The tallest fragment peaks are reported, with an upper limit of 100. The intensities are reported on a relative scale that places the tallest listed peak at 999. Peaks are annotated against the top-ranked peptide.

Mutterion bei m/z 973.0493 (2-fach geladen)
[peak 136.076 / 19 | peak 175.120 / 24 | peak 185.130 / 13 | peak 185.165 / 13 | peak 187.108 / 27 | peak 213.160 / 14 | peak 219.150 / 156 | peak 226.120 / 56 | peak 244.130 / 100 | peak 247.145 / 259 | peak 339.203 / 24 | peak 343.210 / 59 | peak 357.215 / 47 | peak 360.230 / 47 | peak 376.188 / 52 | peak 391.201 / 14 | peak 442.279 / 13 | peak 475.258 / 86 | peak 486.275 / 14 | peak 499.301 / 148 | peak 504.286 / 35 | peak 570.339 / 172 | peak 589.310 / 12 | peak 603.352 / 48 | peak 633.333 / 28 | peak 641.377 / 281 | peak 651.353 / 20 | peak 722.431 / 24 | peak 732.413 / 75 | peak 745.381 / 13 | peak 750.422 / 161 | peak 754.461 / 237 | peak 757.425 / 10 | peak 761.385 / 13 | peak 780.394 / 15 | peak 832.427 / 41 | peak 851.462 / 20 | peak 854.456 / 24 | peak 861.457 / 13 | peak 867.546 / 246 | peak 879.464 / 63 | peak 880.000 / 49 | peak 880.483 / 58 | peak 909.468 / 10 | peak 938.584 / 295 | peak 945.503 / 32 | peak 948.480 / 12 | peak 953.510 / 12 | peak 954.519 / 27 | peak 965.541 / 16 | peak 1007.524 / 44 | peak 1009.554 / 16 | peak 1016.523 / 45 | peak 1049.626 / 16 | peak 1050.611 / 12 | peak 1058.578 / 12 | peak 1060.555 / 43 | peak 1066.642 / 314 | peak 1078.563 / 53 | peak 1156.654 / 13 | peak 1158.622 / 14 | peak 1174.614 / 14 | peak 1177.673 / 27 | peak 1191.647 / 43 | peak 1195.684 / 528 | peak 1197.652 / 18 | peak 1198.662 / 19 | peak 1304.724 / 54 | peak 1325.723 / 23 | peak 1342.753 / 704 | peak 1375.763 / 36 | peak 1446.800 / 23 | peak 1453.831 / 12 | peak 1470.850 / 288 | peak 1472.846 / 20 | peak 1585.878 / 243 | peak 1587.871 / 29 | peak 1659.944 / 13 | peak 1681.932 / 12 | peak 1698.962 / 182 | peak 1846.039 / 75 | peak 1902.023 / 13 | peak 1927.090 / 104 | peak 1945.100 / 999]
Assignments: 1945.100 -> precursor, 1342.753 -> y13, 1195.684 -> y12, 1066.642 -> y11, 938.584 -> y10, 1470.850 -> y14, 641.377 -> y7, 247.145 -> b2, 867.546 -> y9, 1585.878 -> y15, 754.461 -> y8, 1698.962 -> y16, 570.339 -> y6, 750.422 -> b6, 219.150 -> a2, 499.301 -> y5, 244.130 -> DK internal, 475.258 -> b4, 732.413 -> b6-H2O, 1846.039 -> y17, 879.464 -> b7, 343.210 -> y3, 1304.724 -> b11, 1078.563 -> b9, 376.188 -> FLD internal, 880.000 -> b16²⁺, 603.352 -> b5, 357.215 -> LDK internal, 360.230 -> b3, 1007.524 -> b8, 1060.555 -> b9-H2O, 1191.647 -> b10, 1375.763 -> b12, 504.286 -> FLDK internal, 1177.673 -> y12-H2O, 187.108 -> y2, 722.431 -> a6, 1325.723 -> y13-NH3, 1446.800 -> b13, 1174.614 -> b10-NH3, 391.201 -> DKF internal, 185.130 -> AL internal, 442.279 -> y4, 861.457 -> b7-H2O, 1681.932 -> y16-NH3, 1453.831 -> y14-NH3
Call: VFLDKFEQALLAAGVRPA - high
Chemical formula: C91H145N23O24 | Calculated mass: 1944.0833 Da | Matched intensity: 88% | Cleavages seen: 16 of 17 | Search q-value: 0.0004 | Observed mass: 1944.084 Da

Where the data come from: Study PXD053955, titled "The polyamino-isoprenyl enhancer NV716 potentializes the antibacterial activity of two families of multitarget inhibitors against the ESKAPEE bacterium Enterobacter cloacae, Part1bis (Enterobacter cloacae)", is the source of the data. The sample was prepared from Enterobacter cloacae. Sample details: strain: ATCC 23355; material: cell lysate; extract: streptavidin enrichment of click-labelled proteins. enzyme=trypsin. Data acquired on Q Exactive Plus. Note that fragments of known charge are reported as if singly charged.